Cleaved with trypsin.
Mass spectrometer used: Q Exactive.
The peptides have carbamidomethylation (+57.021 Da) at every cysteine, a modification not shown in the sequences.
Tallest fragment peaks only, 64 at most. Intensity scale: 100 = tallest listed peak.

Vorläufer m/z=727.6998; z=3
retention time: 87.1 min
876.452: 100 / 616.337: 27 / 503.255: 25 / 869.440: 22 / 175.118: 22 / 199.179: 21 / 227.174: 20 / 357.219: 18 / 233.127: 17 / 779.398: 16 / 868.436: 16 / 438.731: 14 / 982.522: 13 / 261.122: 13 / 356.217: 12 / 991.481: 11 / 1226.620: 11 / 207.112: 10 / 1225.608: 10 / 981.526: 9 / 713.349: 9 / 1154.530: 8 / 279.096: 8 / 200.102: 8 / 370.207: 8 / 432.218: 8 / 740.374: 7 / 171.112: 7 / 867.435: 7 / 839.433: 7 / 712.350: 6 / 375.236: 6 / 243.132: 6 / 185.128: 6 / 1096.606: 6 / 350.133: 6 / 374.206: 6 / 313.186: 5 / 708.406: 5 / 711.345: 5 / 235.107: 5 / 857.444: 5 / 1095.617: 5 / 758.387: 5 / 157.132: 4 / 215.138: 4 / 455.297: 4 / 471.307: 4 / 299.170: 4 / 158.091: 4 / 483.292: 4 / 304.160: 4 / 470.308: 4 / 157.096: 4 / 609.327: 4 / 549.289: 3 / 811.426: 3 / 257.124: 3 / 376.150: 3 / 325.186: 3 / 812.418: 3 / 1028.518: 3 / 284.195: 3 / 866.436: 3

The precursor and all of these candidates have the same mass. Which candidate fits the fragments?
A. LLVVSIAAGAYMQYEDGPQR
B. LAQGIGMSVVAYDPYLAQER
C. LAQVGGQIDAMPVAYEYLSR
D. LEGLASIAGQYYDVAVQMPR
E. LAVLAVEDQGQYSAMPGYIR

Best fit: B
b and y ions matched to peaks: 2 for A, 16 for B, 5 for C, 2 for D and 3 for E.

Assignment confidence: confident
Annotation: a2+ (157.132) | y1-NH3+ (158.091) | internal GI (171.112) | y1+ (175.118) | b2+ (185.128) | internal AQ (200.102) | internal AY-CO (207.112) | internal PY-CO (233.127) | internal AY (235.107) | internal AQG (257.124) | internal PY (261.122) | internal YD (279.096) | internal QGI (299.170) | y2+ (304.160) | b3+ (313.186) | internal AYD (350.133) | b4+ (370.207) | internal PYL (374.206) | internal YDP (376.150) | y3+ (432.218) | y7++ (438.731) | a5+ (455.297) | b5+ (483.292) | y4+ (503.255) | y5+ (616.337) | b8-H2O+ (740.374) | b8+ (758.387) | y6+ (779.398) | b9-H2O+ (839.433) | b9+ (857.444) | y7+ (876.452) | y8+ (991.481) | y9+ (1154.530)